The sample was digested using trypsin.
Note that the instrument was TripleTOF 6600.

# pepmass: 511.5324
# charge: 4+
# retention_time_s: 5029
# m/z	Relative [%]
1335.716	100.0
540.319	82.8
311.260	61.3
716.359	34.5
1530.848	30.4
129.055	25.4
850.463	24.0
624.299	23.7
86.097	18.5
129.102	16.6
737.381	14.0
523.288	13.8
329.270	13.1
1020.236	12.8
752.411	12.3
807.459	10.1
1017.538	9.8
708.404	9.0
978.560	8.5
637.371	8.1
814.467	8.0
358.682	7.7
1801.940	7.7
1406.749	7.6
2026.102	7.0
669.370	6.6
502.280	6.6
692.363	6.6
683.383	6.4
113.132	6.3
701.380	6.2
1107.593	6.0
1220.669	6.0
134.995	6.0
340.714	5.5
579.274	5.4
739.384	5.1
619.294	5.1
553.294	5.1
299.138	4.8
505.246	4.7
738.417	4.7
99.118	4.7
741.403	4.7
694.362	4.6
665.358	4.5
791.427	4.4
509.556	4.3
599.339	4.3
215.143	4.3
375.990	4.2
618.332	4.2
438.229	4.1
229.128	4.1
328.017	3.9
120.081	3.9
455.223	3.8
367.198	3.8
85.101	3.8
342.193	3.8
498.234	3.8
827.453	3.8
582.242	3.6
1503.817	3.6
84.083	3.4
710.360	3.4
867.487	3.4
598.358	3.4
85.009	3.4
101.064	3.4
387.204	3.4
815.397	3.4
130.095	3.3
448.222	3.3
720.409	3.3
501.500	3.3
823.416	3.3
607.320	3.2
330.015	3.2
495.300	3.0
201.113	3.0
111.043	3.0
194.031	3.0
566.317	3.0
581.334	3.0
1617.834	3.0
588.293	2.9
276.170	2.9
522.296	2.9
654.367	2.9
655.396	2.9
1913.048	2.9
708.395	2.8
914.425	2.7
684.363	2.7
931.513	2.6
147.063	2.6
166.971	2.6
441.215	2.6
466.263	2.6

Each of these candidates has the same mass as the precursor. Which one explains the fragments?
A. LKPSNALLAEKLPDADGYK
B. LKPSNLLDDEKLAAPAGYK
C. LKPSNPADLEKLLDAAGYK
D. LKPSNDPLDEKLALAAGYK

Final answer: C, LKPSNPADLEKLLDAAGYK. The counts of b and y ions that match are 7 for A, 8 for B, 19 for C and 8 for D.

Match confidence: 99%
Ions assigned:
86.097  immonium L/I
129.102  y1-H2O
367.198  y3
438.229  y4
522.296  b5-H2O
523.288  b5-NH3
540.319  b5
624.299  y6
637.371  b6
708.404  b7
737.381  y7
752.411  y14++
823.416  b8
850.463  y8
867.487  b17++
978.560  y9
1107.593  y10
1220.669  y11
1335.716  y12
1406.749  y13
1503.817  y14
1617.834  y15
1801.940  y17